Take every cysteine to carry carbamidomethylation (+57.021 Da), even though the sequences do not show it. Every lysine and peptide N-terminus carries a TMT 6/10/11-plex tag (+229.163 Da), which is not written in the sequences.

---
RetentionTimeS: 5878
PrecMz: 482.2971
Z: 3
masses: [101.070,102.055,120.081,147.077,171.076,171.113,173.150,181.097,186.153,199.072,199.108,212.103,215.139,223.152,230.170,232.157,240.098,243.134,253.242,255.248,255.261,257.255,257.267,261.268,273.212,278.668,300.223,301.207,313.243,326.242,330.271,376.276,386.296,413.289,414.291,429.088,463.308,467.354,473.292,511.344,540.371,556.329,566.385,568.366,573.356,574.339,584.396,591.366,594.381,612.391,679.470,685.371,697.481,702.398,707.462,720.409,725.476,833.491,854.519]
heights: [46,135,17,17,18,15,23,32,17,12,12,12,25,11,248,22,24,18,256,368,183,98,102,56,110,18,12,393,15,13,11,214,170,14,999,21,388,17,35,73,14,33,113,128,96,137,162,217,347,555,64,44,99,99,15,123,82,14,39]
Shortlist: {"ALPTLEQSK": 0.99}
PTMs: only the fixed ones | Elemental formula: C59[13C]8H115N13[15N]2O19 | Monoisotopic mass: 1443.8703 Da | Mass error: -0.6 ppm | Share of listed intensity explained: 74% | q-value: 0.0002 | Protein match: Hydroxysteroid (11-beta) dehydrogenase 1-like a (A0A3Q2EB19) | Protein positions: 153-161 | Protein's organism: Cyprinodon variegatus | Precursor neutral mass: 1443.869 Da | Order not fixed by the main ion series: none
Peak labels:
b2 414.291
b4 612.391
b1 301.207
y2 463.308
b4-H2O 594.381
tag ion 230.170
y3 591.366
y1 376.276
a2 386.296
a4 584.396
y3-NH3 574.339
imm. E 102.055
y4 720.409
a1 273.212
y4-H2O 702.398
a5 697.481
y3-H2O 573.356
b5 725.476
b3 511.344
imm. Q 101.070
b6 854.519
int(PT-H2O) 181.097
int(TL) 215.139
y2^2 232.157
int(LE) 243.134
b5-H2O 707.462
int(PT-CO) 171.113
y5 833.491
int(PT) 199.108
y2-H2O^2 223.152

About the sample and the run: Species sampled: Cyprinodon variegatus. Experimental condition: run type: fraction series; material: liver; sex: male; TMT mix: 5 ethinyl estradiol 100 ng/L pools and 5 solvent control (DMSO) pools; time: 7 days exposure. Protein digestion was performed with trypsin. Mass spectrometer: LTQ Orbitrap Elite.